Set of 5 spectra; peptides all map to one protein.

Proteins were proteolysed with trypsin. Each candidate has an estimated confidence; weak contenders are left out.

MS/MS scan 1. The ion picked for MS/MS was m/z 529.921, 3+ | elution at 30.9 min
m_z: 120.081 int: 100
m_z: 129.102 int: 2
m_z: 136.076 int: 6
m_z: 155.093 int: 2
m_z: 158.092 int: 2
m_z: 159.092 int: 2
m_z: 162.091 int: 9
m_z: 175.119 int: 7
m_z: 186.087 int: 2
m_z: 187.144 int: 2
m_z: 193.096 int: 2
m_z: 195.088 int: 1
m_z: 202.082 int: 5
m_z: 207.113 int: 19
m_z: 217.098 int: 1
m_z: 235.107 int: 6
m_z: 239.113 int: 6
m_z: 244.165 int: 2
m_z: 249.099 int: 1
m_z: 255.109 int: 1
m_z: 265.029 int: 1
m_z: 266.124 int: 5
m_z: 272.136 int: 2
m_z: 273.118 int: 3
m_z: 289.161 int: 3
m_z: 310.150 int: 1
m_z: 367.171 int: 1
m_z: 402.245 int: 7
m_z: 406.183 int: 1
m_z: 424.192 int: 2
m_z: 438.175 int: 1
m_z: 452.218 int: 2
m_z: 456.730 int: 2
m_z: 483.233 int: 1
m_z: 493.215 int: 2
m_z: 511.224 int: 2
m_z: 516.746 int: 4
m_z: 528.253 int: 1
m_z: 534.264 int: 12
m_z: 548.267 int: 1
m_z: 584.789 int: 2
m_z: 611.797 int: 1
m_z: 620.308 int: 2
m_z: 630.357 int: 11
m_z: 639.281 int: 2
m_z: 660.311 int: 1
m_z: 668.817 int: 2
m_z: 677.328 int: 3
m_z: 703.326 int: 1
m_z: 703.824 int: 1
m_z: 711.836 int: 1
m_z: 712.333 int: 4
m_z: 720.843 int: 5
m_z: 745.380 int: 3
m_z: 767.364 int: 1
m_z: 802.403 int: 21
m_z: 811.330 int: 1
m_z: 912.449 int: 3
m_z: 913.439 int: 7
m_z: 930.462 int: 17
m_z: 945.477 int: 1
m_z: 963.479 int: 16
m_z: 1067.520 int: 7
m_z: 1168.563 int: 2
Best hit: FSNATHQGDVELNR, probability 99%
Interpreted peaks:
120.081	Imm-F
802.403	y7
207.113	a2
930.462	y8
534.264	y9^2
630.357	y5
402.245	y3
175.119	y1
1067.520	y9
913.439	y8-NH3
239.113	internal TH
235.107	b2
266.124	internal HQ
720.843	y13^2
202.082	internal SN
712.333	y13-NH3^2
289.161	y2
912.449	y8-H2O
745.380	y6
273.118	internal SNA
677.328	y12^2
158.092	y1-NH3
584.789	y10^2
186.087	internal NA
1168.563	y10
272.136	y2-NH3
620.308	y11^2
668.817	y12-NH3^2
456.730	y8-H2O^2
424.192	internal NATH
367.171	internal THQ
310.150	internal ATH
611.797	y11-NH3^2
255.109	internal SNA-H2O
438.175	internal HQGD
711.836	y13-H2O^2
217.098	b2-H2O

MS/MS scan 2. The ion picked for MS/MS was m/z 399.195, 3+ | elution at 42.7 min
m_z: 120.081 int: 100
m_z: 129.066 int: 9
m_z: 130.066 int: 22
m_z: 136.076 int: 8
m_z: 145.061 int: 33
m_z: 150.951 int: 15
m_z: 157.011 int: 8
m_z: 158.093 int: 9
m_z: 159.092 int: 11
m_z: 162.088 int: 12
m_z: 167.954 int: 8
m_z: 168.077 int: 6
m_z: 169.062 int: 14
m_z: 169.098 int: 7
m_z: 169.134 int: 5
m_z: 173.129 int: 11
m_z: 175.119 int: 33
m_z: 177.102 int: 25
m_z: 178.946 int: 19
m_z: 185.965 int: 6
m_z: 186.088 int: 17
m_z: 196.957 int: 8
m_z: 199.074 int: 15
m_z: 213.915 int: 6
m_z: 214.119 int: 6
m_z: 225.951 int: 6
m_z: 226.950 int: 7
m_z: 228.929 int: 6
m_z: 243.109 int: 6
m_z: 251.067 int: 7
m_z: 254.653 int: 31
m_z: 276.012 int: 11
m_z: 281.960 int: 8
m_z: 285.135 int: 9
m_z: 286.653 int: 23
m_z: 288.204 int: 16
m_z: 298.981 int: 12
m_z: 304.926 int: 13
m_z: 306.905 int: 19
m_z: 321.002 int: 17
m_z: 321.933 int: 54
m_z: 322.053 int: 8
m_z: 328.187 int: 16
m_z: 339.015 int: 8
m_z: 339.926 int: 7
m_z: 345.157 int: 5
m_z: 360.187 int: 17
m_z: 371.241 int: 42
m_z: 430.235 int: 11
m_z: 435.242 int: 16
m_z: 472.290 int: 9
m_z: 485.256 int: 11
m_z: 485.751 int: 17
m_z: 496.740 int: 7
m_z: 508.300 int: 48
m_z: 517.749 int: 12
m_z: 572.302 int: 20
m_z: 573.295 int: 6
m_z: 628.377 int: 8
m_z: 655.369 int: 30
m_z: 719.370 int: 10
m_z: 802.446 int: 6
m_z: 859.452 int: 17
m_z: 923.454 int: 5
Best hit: SGQGFFHM[Oxidation]IR, probability 99%
Interpreted peaks:
120.081	Imm-F
508.300	y4-CH4SO
371.241	y3-CH4SO
145.061	b2
175.119	y1
254.653	y4-CH4SO^2
655.369	y5-CH4SO
286.653	y4^2
572.302	y4
360.187	y5^2
288.204	y2
328.187	y5-CH4SO^2
435.242	y3
517.749	y8-NH3^2
719.370	y5
158.093	y1-NH3
243.109	internal GQG
923.454	y7

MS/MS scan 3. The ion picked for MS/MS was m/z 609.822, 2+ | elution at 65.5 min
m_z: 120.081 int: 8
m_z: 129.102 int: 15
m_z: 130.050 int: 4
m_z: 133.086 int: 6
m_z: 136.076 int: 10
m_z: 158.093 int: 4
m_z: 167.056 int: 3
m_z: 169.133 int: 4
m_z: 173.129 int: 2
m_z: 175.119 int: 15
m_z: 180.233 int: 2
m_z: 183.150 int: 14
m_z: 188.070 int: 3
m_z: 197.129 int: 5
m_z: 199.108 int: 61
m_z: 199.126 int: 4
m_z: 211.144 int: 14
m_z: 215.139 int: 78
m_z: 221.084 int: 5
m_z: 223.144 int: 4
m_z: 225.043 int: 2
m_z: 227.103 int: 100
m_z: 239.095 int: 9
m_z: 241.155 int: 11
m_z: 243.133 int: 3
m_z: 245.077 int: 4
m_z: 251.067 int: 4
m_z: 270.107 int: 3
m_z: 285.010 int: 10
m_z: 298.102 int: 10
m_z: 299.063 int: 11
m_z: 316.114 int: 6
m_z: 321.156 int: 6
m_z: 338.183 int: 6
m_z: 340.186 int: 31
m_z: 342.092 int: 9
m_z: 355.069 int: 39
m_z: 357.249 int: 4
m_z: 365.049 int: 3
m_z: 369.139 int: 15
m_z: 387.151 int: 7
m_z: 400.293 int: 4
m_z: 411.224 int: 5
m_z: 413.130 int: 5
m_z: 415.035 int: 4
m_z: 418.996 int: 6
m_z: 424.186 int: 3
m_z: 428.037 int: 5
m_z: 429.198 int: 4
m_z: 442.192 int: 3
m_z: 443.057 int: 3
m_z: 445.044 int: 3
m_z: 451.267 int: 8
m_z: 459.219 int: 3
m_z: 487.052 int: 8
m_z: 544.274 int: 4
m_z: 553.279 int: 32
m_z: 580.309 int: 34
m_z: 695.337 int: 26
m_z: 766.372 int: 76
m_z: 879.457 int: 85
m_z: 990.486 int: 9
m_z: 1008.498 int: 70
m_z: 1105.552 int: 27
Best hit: IPEIADELYR, probability 99%
Interpreted peaks:
227.103	internal PE
879.457	y7
215.139	internal EI-CO
766.372	y6
1008.498	y8
199.108	internal PE-CO
580.309	y4
553.279	y9^2
340.186	b3
1105.552	y9
695.337	y5
175.119	y1
183.150	a2
211.144	b2
298.102	internal ADE-H2O
136.076	Imm-Y
990.486	y8-H2O
451.267	y3
321.156	y2-NH3
338.183	y2
316.114	internal ADE
411.224	internal PEIA
429.198	internal EIAD
544.274	y9-H2O^2
245.077	internal DE
158.093	y1-NH3
243.133	internal EI

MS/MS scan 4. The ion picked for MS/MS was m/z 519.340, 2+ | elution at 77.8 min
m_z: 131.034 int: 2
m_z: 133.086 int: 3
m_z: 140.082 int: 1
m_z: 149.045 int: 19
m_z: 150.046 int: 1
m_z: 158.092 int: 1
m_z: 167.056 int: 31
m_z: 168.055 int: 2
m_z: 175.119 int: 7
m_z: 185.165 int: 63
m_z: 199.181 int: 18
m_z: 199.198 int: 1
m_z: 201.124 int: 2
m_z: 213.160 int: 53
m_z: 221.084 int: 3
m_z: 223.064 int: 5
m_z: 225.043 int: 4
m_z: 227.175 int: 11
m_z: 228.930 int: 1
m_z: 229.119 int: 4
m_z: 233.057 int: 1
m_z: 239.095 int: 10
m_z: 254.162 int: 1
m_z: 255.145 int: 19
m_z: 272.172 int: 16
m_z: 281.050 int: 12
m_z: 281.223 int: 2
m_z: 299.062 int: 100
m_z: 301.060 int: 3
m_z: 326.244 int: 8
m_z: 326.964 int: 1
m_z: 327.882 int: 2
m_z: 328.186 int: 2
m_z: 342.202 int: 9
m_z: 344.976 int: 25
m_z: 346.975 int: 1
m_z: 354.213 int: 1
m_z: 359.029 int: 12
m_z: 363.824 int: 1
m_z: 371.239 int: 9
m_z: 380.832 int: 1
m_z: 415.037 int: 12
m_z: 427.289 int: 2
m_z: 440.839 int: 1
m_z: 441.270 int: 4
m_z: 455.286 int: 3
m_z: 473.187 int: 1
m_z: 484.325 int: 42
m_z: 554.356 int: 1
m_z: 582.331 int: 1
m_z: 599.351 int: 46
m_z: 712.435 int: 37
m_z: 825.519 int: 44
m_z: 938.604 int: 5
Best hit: VLLLDIVPR, probability 99%
Interpreted peaks:
185.165	a2
213.160	b2
599.351	y5
825.519	y7
484.325	y4
712.435	y6
255.145	y2-NH3
199.181	internal LL-CO
272.172	y2
227.175	internal LL
371.239	y3
342.202	internal LLD
326.244	b3
175.119	y1
938.604	y8
229.119	internal LD
441.270	internal LDIV
455.286	internal LLLD
328.186	internal DIV
201.124	internal LD-CO
354.213	y3-NH3
554.356	b5
158.092	y1-NH3
254.162	y2-H2O
582.331	y5-NH3

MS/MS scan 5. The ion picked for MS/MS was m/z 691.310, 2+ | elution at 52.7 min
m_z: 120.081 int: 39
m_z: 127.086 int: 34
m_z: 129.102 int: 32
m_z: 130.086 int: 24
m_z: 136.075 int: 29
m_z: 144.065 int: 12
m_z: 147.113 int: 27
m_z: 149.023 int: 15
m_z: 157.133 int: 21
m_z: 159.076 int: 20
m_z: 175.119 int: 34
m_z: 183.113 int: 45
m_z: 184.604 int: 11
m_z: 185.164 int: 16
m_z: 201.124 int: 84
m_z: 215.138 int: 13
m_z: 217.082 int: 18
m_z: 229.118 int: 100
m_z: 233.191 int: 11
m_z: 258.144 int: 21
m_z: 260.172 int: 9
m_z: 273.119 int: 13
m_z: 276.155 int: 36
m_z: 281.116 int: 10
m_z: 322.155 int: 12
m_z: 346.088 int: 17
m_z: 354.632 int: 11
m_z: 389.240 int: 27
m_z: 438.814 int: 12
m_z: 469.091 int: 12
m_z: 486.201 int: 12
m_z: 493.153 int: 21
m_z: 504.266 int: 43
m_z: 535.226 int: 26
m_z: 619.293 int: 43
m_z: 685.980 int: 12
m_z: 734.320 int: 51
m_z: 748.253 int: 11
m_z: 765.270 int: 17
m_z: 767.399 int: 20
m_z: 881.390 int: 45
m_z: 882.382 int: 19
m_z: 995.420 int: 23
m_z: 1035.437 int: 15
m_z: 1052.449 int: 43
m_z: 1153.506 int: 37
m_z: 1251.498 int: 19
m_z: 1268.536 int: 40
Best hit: IDTGNFDDDLEK, probability 99%
Interpreted peaks:
229.118	b2
201.124	a2
734.320	y6
881.390	y7
504.266	y4
1052.449	y9
619.293	y5
1268.536	y11
120.081	Imm-F
1153.506	y10
276.155	y2
129.102	y1-H2O
147.113	y1
389.240	y3
130.086	y1-NH3
995.420	y8
493.153	internal FDDD
258.144	y2-H2O
159.076	internal TG
1251.498	y11-NH3
217.082	internal DT
346.088	internal DDD
1035.437	y9-NH3
273.119	internal TGN

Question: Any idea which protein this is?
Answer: 3-hydroxyacyl-CoA dehydrogenase (GCM10007049_11080, A0A918PRJ7, Echinicola pacifica).

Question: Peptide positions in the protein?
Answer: VLLLDIVPR (31-39), IDTGNFDDDLEK (86-97), SGQGFFHMIR (301-310), IPEIADELYR (381-390), FSNATHQGDVELNR (636-649).

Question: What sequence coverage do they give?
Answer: 55 of 801 residues (7%).